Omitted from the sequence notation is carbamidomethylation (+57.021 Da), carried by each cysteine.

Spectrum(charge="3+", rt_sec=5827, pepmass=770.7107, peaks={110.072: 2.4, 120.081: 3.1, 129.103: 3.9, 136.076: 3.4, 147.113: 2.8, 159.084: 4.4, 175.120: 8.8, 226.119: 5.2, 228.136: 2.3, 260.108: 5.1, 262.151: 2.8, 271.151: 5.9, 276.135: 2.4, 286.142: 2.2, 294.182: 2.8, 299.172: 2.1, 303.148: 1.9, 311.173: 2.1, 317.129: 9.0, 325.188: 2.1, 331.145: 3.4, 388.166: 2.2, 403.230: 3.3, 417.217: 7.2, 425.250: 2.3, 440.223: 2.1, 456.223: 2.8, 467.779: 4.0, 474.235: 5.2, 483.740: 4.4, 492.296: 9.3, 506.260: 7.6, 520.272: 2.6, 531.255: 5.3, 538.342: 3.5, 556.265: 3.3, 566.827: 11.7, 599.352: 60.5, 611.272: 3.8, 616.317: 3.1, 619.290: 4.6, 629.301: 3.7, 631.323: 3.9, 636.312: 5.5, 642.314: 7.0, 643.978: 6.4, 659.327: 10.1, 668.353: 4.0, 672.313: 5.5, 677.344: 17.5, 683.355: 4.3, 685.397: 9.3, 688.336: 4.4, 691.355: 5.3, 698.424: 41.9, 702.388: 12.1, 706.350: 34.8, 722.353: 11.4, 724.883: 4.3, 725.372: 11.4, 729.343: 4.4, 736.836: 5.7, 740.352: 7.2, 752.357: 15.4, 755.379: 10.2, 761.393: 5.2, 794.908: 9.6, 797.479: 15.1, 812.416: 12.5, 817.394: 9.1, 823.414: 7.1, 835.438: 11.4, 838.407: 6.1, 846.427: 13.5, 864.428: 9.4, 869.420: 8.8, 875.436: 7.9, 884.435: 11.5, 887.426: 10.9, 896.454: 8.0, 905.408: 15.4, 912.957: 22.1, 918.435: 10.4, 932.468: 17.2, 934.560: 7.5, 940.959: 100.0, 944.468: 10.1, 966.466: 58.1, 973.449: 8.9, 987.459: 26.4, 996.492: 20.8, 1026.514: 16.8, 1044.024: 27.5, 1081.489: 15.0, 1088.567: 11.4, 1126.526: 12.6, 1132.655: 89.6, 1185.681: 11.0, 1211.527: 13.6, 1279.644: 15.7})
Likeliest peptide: VCGLGGGSSSGSGDPTHVVPVLDR
ID confidence: 90%
PTMs: only the fixed ones
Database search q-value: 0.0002
Protein: RNA pseudouridine synthase domain containing protein (BN1205_108140, B9QMH6)
Observed mass: 2309.110 Da
Order taken from the database: V1-C2, G5-S10, G11-D14, P15-T16, H17-V18, P20-V21, L22-D23
Fragment ions: y1 175.120; y3 403.230; y5 599.352; y6 698.424; y8 934.560; y8 2+ 467.779; y10 1132.655; y10 2+ 566.827; y14 2+ 724.883; y20 2+ 940.959; b2 260.108; b3 317.129; y17-H2O 2+ 846.427; y18-NH3 2+ 875.436; internal GLG 228.136; internal CGL 331.145; internal CGLG 388.166; imm H 110.072

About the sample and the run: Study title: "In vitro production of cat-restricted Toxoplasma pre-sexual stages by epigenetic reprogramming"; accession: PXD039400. Organisms in this study: Homo sapiens and Toxoplasma gondii RH. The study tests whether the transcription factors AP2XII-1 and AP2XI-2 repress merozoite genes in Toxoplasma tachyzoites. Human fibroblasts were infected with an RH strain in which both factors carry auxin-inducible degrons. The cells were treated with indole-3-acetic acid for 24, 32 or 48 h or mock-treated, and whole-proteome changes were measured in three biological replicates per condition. Sample conditions: strain: RH AP2XII-1 mAID / AP2XI-2 mAID; material: infected human foreskin fibroblast cells; genotype: AP2XII-1 and AP2XI-2 conditional double knockdown (auxin-inducible degron); treatment: indole-3-acetic acid (AP2 depletion); time: 48 h; medium: DMEM with 10% fetal bovine serum. Cleavage enzyme: trypsin. Measurements were performed with Q Exactive HF as the instrument.